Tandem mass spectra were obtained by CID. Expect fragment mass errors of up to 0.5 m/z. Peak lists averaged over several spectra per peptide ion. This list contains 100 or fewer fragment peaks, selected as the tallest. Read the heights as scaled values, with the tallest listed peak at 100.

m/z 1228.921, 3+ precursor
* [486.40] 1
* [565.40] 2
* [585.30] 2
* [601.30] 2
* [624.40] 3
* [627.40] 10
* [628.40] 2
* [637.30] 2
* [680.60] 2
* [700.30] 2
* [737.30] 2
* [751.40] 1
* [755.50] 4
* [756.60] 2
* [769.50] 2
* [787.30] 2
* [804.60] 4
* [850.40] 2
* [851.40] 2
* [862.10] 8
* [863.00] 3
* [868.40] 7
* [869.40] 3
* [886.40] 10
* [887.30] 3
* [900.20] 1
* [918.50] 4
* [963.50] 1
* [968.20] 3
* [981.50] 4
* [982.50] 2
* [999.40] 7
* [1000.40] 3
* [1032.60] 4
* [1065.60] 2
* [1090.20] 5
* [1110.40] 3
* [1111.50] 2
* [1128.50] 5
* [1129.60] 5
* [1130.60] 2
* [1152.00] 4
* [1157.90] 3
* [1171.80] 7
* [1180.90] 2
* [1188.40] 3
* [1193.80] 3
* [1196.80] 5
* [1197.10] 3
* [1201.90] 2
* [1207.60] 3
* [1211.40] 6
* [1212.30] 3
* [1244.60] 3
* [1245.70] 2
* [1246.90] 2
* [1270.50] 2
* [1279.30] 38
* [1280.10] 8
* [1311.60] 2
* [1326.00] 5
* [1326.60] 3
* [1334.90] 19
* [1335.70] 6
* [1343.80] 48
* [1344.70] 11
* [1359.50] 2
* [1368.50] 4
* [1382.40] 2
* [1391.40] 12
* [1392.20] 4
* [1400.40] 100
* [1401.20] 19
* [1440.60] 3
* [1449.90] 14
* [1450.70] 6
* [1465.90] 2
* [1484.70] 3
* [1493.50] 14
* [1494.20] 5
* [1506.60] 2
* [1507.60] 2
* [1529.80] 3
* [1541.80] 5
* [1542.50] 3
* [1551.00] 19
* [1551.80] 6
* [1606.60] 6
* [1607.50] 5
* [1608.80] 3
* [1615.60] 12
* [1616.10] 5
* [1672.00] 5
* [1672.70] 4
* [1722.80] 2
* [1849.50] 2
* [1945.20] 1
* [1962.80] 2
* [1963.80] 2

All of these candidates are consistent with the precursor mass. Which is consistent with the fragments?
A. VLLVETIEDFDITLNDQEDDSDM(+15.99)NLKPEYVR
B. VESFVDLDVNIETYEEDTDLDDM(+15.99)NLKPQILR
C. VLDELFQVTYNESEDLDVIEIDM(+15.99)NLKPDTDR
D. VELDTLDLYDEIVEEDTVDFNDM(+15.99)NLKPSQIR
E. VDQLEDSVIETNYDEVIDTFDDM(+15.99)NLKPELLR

(E)
For the b and y ions, the match counts are 0 for A, 3 for B, 2 for C, 3 for D and 36 for E.

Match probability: 0.99
Labelled peaks:
| m/z | ion |
|---|---|
| 627.40 | y5 |
| 755.50 | y6 |
| 1244.60 | y10 |
| 862.10 | y14^2 |
| 918.50 | y15^2 |
| 968.20 | y16^2 |
| 1032.60 | y17^2 |
| 1171.80 | y19^2 |
| 1279.30 | y21^2 |
| 1343.80 | y22^2 |
| 1400.40 | y23^2 |
| 1449.90 | y24^2 |
| 1493.50 | y25^2 |
| 1551.00 | y26^2 |
| 1615.60 | y27^2 |
| 1672.00 | y28^2 |
| 700.30 | b6 |
| 787.30 | b7 |
| 886.40 | b8 |
| 999.40 | b9 |
| 1128.50 | b10 |
| 1962.80 | b17 |
| 1529.80 | b26^2 |
| 1334.90 | y22-18^2 |
| 1391.40 | y23-18^2 |
| 981.50 | b9-18 |
| 1326.60 | b12-17 |
| 628.40 | y5 M+1 |
| 756.60 | y6 M+1 |
| 887.30 | b8 M+1 |
| 1000.40 | b9 M+1 |
| 1245.70 | y10 M+1 |
| 1963.80 | b17 M+1 |